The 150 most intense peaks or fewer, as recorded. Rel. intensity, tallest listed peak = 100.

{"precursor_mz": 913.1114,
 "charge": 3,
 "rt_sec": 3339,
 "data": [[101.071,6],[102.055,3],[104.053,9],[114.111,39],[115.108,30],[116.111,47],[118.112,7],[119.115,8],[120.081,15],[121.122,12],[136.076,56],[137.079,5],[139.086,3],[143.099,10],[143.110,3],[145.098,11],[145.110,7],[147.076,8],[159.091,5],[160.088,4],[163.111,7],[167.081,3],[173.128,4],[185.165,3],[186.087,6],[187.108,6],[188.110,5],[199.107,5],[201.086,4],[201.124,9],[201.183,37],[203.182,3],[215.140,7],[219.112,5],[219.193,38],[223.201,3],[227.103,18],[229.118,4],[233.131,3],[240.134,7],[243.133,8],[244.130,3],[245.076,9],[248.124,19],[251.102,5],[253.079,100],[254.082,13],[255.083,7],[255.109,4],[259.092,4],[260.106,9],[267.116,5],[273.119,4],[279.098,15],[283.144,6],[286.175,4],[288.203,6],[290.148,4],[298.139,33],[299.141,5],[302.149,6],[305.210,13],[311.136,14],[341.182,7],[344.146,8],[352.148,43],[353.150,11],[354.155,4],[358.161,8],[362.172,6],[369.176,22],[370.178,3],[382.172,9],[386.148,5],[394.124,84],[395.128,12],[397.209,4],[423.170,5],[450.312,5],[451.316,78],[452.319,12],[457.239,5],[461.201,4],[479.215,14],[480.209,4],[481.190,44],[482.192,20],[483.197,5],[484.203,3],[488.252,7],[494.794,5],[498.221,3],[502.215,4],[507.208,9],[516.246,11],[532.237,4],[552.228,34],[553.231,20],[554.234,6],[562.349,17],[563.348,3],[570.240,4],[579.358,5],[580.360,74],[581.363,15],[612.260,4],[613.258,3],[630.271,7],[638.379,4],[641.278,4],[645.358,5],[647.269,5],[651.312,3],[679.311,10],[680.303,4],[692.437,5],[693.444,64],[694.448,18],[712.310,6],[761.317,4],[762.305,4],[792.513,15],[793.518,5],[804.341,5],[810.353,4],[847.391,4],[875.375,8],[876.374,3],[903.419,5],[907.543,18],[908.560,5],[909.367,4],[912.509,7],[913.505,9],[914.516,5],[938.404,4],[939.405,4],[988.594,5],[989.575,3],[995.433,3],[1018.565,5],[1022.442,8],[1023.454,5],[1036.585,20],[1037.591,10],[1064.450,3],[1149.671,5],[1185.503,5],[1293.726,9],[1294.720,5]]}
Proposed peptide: YDDLPEAAFYMQGSIEDVIEK(+304.21) (confident, 99%)
Mods: an iTRAQ 8-plex tag on K21 | Chemical formula: C116[13C]7H185N26[15N]O41S | Calculated monoisotopic mass: 2736.3147 Da
Annotated peaks: immonium Q at 101.07, immonium E at 102.06, immonium M at 104.05, reporter ion at 114.11, reporter ion at 115.11, reporter ion at 116.11, reporter ion at 118.11, reporter ion at 119.12, reporter ion at 121.12, immonium Y at 136.08, immonium Y isotope at 137.08, a2 at 251.10, internal QGS-18 at 255.11, internal QGS at 273.12, b2 at 279.10, internal AAF at 290.15, internal PEA at 298.14, internal PEA isotope at 299.14, cleaved tag at 305.21, internal DDL at 344.15, internal IED at 358.16, internal PEAA at 369.18, internal PEAA isotope at 370.18, b3 at 394.12, b3 isotope at 395.13, internal YMQ at 423.17, y1 at 451.32, y1 isotope at 452.32, a4 at 479.22, b4 at 507.21, internal PEAAF at 516.25, y2-18 at 562.35, y2-18 isotope at 563.35, internal FYMQ at 570.24, y2 at 580.36, y2 isotope at 581.36, internal PEAAFY at 679.31, y3 at 693.44, y3 isotope at 694.45, y4 at 792.51, y4 isotope at 793.52, b7 at 804.34, b8 at 875.38, b8 isotope at 876.37, y5 at 907.54, y6-18 at 1018.57, b9 at 1022.44, b9 isotope at 1023.45, y6 at 1036.59, y6 isotope at 1037.59, y7 at 1149.67, b10 at 1185.50, y9 at 1293.73, y9 isotope at 1294.72

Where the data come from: The sample is from Penaeus vannamei. Sample conditions: material: hepatopancreas; treatment: white spot syndrome virus infection; time: 12 h post infection. Proteolytic enzyme: trypsin. The mass spectrometer was Q Exactive HF.